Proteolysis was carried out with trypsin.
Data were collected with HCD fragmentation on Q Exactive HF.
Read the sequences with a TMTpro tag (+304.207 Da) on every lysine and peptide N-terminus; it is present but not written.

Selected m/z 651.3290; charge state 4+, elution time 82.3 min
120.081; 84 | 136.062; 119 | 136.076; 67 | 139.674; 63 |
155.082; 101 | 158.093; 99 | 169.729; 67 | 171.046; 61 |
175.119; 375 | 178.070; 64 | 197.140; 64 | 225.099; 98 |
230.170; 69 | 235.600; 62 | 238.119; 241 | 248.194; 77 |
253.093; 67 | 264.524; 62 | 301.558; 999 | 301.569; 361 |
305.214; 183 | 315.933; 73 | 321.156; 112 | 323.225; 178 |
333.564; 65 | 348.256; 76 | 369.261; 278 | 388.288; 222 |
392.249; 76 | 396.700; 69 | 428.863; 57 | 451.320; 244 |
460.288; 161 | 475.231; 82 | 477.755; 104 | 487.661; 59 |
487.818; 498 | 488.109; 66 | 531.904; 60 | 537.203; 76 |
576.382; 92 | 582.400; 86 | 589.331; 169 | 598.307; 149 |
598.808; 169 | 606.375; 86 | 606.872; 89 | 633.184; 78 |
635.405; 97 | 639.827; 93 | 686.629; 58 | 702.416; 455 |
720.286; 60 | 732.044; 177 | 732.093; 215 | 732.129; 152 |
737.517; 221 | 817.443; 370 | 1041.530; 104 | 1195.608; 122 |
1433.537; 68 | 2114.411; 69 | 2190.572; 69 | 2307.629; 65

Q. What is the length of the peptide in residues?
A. The peptide has 18 residues.

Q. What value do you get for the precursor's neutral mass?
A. 2601.287 Da, i.e. (m/z − 1.00728) × 4.

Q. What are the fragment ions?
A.
487.818  b(4)-H3PO4++
702.416  y(6)
175.119  y(1)
817.443  y(7)
369.261  b(1)++
737.517  b(1)
305.214  intact tag
589.331  y(5)
598.808  y(11)++ isotope
460.288  y(4)
598.307  y(11)++
1195.608  y(11)
477.755  y(8)++
1041.530  y(9)
158.093  y(1)-NH3
639.827  y(12)-H3PO4++

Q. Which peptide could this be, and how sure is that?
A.
1. KPGT(+79.97)PGT(+79.97)PGSHDLETALR (confident, 99%)